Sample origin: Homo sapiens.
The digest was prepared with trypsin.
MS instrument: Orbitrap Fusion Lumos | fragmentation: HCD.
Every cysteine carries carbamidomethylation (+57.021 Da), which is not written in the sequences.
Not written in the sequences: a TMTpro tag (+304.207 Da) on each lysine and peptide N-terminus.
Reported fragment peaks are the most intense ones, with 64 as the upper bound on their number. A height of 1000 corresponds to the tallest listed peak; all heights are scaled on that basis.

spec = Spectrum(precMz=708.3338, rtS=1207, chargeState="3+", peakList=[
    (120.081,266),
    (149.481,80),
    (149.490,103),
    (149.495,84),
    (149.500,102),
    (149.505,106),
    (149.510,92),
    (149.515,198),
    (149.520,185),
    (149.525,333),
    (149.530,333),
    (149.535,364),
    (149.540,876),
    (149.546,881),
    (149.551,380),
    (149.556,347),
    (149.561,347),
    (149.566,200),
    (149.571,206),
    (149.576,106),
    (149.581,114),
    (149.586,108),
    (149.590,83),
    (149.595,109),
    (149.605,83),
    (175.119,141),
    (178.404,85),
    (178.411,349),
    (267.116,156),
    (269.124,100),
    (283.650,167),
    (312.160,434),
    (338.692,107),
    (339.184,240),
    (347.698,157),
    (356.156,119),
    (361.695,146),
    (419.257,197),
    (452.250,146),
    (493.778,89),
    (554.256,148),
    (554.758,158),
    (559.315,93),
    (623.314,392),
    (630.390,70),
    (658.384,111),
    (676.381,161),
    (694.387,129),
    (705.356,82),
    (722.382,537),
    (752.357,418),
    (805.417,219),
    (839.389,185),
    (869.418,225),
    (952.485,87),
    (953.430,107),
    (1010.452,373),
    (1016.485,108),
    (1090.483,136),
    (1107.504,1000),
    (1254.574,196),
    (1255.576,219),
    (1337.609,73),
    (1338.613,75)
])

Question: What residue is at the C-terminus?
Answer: R, that is, arginine.

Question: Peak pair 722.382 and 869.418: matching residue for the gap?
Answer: The gap amounts to 147.036; the matching residue is methionine (M) with oxidation at residue mass 147.035.

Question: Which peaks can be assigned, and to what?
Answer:
175.119	y1
752.357	y6
839.389	y7
953.430	y8
1010.452	y9
1107.504	y10
554.256	y10^2
1254.574	y11
452.250	b1
623.314	b3
722.382	b4
869.418	b5
1016.485	b6
1090.483	y10-17
1337.609	y12-64
559.315	b3-64
658.384	b4-64
705.356	b4-17
805.417	b5-64
952.485	b6-64
694.387	a4
269.124	internal PGN
356.156	internal PGNS
120.081	Imm-F
554.758	y10^2+i
1255.576	y11+i
1338.613	y12-64+i

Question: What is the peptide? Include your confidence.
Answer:
1. M[Oxidation]NGVM[Oxidation]FPGNSPSYTER [99%]

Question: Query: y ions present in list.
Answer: y1, y6, y7, y8, y9, y10 and y11.

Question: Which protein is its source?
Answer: Serine/threonine-protein phosphatase 4 regulatory subunit 2 (PPP4R2, Q9NY27), residues 150 to 165.

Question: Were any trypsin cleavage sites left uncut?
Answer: It has none.